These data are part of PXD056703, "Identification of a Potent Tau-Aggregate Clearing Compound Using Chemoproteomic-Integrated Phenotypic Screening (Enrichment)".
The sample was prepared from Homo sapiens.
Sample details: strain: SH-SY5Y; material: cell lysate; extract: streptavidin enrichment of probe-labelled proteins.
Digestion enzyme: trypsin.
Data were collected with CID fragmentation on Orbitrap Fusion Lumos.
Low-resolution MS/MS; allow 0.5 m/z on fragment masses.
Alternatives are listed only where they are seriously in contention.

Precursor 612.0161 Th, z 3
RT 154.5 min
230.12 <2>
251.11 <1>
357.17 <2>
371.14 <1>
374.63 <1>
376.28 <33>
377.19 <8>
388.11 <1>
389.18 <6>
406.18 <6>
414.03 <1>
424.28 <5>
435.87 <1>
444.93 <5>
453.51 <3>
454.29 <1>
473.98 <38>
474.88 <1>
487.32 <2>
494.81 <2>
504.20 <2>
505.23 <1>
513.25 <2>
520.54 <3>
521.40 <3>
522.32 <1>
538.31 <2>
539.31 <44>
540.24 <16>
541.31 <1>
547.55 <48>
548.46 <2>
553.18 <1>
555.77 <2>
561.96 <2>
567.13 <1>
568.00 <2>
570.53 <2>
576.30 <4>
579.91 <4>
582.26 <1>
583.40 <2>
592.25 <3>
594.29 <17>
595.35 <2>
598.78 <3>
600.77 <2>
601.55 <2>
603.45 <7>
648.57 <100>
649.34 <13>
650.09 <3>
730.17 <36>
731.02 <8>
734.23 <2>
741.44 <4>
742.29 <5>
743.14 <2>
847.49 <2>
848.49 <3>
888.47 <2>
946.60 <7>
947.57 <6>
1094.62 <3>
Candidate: (+229.16)-GVNSFLVFMAYK(+229.16), probability 99%
Formula: C82[13C]8H138N16[15N]2O20S
Calculated mass: 1833.0265 Da
Explained intensity: 70%
Bond coverage: 5 of 11
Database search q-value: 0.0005
Organism: Homo sapiens
Observed mass: 1833.026 Da
Peak assignments: 376.28 -> y1+, 377.19 -> y1+ 13C, 424.28 -> b6++, 444.93 -> y5++, 473.98 -> b7++, 538.31 -> b8-H2O++, 539.31 -> y2+, 540.24 -> y2+ 13C, 547.55 -> b8++, 648.57 -> b10++, 730.17 -> b11++, 741.44 -> y4+, 847.49 -> b6+, 946.60 -> b7+